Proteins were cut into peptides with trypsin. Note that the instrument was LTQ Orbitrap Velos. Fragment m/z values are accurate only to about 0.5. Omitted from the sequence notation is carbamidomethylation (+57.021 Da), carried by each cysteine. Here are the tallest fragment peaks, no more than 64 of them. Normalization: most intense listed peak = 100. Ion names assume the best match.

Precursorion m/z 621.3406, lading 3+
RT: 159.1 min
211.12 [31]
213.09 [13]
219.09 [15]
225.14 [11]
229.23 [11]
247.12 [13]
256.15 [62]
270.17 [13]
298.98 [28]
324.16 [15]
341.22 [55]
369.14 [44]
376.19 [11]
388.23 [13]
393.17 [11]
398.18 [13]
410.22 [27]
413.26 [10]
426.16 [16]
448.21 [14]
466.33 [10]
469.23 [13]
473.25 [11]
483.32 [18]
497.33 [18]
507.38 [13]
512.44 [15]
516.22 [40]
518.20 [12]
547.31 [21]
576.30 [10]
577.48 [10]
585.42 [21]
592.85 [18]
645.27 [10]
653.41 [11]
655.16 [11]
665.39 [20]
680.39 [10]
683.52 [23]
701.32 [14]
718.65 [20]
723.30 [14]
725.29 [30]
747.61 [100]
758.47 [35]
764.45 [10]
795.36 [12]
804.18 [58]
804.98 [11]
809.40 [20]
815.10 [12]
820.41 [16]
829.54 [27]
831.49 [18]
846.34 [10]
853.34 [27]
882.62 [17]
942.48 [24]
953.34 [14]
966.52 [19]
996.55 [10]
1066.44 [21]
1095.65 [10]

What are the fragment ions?
665.39 -> y5, 764.45 -> y6, 655.16 -> y12²⁺, 683.52 -> y13²⁺, 747.61 -> y15²⁺, 804.18 -> y16²⁺, 853.34 -> y17²⁺, 256.15 -> b3, 369.14 -> b4, 426.16 -> b5, 497.33 -> b6, 653.41 -> b8, 341.22 -> y9³⁺ or a4

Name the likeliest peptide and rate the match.
- VGVIGAGVMGSGIVHYFAK (0.99)

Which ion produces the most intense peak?
At m/z 747.61: y15²⁺, corresponding to the last 15 residues (GAGVMGSGIVHYFAK), charge 2+.